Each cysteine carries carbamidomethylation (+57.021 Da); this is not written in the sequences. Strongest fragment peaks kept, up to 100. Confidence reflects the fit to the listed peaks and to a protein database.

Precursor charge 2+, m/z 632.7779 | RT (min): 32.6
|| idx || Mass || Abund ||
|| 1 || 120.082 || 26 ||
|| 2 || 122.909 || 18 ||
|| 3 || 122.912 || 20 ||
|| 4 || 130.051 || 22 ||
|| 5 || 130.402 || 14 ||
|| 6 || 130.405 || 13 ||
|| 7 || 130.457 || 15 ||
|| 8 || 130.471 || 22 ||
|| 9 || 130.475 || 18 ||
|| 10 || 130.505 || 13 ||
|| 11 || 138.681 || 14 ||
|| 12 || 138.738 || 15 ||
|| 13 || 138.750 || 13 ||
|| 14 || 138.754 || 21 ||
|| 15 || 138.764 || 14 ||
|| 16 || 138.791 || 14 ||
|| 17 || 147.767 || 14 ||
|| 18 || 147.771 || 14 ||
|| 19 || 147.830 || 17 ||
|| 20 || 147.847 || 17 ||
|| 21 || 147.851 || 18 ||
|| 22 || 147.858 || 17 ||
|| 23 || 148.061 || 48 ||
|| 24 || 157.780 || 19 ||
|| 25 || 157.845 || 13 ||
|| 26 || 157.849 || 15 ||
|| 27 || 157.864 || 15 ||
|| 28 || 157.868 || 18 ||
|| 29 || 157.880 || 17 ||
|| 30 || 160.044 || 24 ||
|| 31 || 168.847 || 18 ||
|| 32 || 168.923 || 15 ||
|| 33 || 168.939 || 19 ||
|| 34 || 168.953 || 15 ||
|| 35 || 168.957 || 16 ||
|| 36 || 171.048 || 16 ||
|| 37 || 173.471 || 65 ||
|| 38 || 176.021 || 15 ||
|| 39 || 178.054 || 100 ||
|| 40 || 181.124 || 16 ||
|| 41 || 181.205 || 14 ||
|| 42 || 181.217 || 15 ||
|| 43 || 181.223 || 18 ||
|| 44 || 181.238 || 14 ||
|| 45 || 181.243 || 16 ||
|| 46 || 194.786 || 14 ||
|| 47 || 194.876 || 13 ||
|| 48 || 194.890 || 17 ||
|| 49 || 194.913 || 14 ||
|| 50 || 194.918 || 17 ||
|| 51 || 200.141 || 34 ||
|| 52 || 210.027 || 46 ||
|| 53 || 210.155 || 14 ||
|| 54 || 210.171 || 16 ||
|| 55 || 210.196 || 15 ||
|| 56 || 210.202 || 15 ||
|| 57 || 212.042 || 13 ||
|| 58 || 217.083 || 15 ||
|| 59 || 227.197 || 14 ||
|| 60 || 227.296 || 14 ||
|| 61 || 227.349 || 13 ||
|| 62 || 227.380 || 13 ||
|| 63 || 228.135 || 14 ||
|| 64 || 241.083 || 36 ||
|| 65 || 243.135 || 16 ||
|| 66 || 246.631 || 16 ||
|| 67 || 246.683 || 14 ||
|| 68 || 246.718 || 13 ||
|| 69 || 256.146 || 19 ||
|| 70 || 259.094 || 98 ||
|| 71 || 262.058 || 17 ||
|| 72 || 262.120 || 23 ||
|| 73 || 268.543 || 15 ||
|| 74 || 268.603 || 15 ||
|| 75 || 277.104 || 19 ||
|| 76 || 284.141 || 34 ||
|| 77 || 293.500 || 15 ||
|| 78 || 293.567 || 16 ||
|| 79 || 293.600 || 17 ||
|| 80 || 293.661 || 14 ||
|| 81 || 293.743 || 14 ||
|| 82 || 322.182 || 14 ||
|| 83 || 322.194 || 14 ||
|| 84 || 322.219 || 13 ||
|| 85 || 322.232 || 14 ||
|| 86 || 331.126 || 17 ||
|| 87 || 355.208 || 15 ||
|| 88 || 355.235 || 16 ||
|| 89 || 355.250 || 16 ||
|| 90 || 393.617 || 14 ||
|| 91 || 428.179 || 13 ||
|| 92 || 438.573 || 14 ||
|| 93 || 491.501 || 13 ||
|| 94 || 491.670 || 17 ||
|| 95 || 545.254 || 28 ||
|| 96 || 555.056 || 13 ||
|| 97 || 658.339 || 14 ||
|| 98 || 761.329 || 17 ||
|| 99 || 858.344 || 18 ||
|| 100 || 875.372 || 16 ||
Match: TDNPWFNIEE - 0.99
Calculated monoisotopic mass: 1263.5408 Da
Bond coverage: 7 of 9
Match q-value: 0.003
Specificity: one end was not made by the enzyme
Order not fixed by the main ion series: T1-D2, W5-F6
Annotated peaks: 120.082 (immonium F), 130.051 (y1-H2O), 148.061 (y1), 217.083 (b2), 259.094 (y2-H2O), 277.104 (y2), 331.126 (b3), 428.179 (b4), 761.329 (b6), 858.344 (b7-NH3), 875.372 (b7)

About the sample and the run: The origin of the sample is Candidatus Kuenenia stuttgartensis. Sample conditions: run type: fraction series; strain: CSTR1; material: cell extract; extract: size exclusion fraction F4 (0.5 mL); fraction: F4. Digested with trypsin. Data were collected with HCD fragmentation on Orbitrap Fusion.